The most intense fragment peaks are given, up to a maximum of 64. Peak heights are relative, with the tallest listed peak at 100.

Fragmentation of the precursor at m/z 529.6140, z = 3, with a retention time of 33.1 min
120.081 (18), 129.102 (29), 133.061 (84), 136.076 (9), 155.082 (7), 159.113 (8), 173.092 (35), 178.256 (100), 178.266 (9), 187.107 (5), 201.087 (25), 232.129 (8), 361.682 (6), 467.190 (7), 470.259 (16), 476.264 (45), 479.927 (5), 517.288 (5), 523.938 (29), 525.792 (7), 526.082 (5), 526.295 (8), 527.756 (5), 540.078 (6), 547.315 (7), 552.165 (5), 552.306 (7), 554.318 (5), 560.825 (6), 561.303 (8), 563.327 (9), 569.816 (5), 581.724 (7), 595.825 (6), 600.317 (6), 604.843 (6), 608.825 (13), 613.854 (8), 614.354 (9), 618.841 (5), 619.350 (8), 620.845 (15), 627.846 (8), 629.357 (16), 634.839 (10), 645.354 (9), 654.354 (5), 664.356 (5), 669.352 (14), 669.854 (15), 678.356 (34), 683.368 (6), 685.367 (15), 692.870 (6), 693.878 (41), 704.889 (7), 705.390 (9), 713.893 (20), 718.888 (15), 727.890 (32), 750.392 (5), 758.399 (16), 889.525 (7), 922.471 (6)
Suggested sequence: AEEHVRVTKAFSVN (confidence 99%)
Theoretical neutral mass: 1585.8213 Da
Species: Homo sapiens
Measured neutral mass: 1585.820 Da
Order not fixed by the main ion series: V5-R6, V7-T8
Peak assignments: 133.061 = y1+, 693.878 = y12++, 173.092 = a2+, 678.356 = b12++, 727.890 = b13++, 523.938 = parent-NH3+++, 201.087 = b2+, 120.081 = immonium F, 629.357 = y11++, 758.399 = y13++, 718.888 = b13-H2O++, 620.845 = y11-NH3++, 669.854 = b12-H2O++ M+1, 685.367 = y12-NH3++, 669.352 = b12-H2O++, 634.839 = b11++, 561.303 = b10++, 159.113 = int(SV-CO), 232.129 = y2+, 526.295 = b9++ M+1, 552.306 = b10-H2O++, 467.190 = b4+, 525.792 = b9++, 922.471 = b8+, 560.825 = y10++, 361.682 = b6++, 187.107 = int(SV)

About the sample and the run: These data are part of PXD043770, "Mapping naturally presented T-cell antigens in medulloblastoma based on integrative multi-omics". Source species: Homo sapiens. Experimental condition: material: brain tumor tissue; clinical group: medulloblastoma; extract: HLA class II immunoprecipitation (Tü39 and L243). Measurement was carried out with no protease digestion. Fragmentation by HCD; spectra measured on Orbitrap Fusion Lumos.